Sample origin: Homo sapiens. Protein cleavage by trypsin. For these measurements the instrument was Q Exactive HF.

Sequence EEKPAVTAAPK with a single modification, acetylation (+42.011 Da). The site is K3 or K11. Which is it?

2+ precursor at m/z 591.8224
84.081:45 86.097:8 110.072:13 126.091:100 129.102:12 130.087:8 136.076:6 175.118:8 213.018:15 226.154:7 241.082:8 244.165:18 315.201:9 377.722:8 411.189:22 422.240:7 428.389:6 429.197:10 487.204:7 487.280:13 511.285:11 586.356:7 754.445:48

y2 at 244.165, y5 at 487.280 and y8 at 754.445: consistent with K3, not with K11. The modified residue is K3: EEK[+42.0106]PAVTAAPK.

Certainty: firm, 98%
Ions assigned: 84.081 = Imm-K-NH3, 126.091 = Imm-K(ac)-NH3, 129.102 = y1-H2O, 130.087 = y1-NH3, 226.154 = y2-H2O, 241.082 = b2-H2O, 244.165 = y2, 315.201 = y3, 377.722 = y8^2+, 411.189 = b3-H2O, 429.197 = b3, 487.280 = y5, 511.285 = internal PAVTAA, 586.356 = y6, 754.445 = y8